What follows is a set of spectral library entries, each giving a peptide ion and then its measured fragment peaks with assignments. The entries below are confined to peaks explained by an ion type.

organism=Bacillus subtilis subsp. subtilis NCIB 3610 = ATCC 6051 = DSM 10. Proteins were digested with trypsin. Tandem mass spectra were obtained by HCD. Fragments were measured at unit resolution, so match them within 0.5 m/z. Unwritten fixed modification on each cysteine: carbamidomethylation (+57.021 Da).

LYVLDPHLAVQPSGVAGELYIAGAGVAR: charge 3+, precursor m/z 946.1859
249.15	671	a2+
277.07	852	b2+
348.20	171	a3+
358.16	197	b3-H2O+
376.08	355	b3+
402.30	318	y4+
473.26	181	y5+
530.25	999	y6+
531.28	306	y6+ isotope
601.25	810	y7+
602.36	408	y7+ isotope
714.28	661	y8+
715.32	269	y8+ isotope
877.41	914	y9+
878.57	524	y9+ isotope
980.50	316	b19++
990.44	402	y10+
1119.61	181	y11+
1121.57	223	b10+
1176.56	630	y12+
1177.59	549	y12+ isotope
Confidence in the match: almost certain, 99%

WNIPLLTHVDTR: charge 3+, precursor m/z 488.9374
276.20	761	y2+
284.13	384	b2-NH3+
301.13	392	b2+
314.22	110	y5++
364.82	95	y6++
369.18	66	b6++
391.16	84	y3+
397.24	71	b3-NH3+
421.21	105	y7++
477.76	230	y8++
526.41	999	y9++
583.01	131	y10++
627.26	196	y5+
628.30	54	y5+ isotope
728.34	295	y6+
729.30	49	y6+ isotope
841.31	194	y7+
842.31	68	y7+ isotope
1051.48	169	y9+
1052.56	122	y9+ isotope
Confidence in the match: almost certain, 99%

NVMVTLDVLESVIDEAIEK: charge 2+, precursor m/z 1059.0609
214.13	708	b2+
258.11	126	y2-H2O+
276.10	117	y2+
327.09	106	b3-H2O+
345.16	999	b3+
389.13	181	y3+
416.21	106	a4+
427.14	132	b4-NH3+
444.24	389	b4+
460.20	215	y4+
527.23	162	b5-H2O+
528.14	164	b5-NH3+
545.08	143	b5+
589.17	226	y5+
640.27	148	b6-H2O+
641.36	163	b6-NH3+
704.15	272	y6+
756.28	143	b7-NH3+
773.23	196	b7+
817.37	334	y7+
818.53	111	y7+ isotope
854.40	113	b8-H2O+
872.27	151	b8+
916.40	152	y8+
1003.49	377	y9+
1132.51	557	y10+
1133.54	201	y10+ isotope
Confidence in the match: almost certain, 99%

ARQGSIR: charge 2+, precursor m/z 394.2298
211.15	606	b2-NH3+
228.13	297	b2+
250.73	103	b5++
288.10	72	y2+
328.14	59	a3+
339.06	60	b3-NH3+
356.19	102	b3+
358.76	126	y6++
375.26	61	y3+
385.65	690	parent-H2O++
413.21	56	b4+
432.21	465	y4+
433.23	41	y4+ isotope
472.22	97	a5+
482.21	135	b5-H2O+
500.17	513	b5+
501.14	106	b5+ isotope
560.29	999	y5+
561.34	158	y5+ isotope
595.23	46	b6-H2O+
613.23	512	b6+
614.33	117	b6+ isotope
Confidence in the match: almost certain, 99%

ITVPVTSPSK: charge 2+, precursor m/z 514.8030
215.11	203	b2+
234.16	49	y2+
251.11	133	y5-H2O++
296.18	208	b3-H2O+
331.21	264	y3+
358.31	411	y7++
400.12	41	y4-H2O+
418.16	120	y4+
458.34	142	y9++
506.03	81	parent-H2O++
519.25	186	y5+
618.17	111	y6+
697.25	68	y7-H2O+
715.33	999	y7+
716.35	168	y7+ isotope
814.40	136	y8+
815.34	57	y8+ isotope
915.44	121	y9+
916.42	48	y9+ isotope
Confidence in the match: almost certain, 99%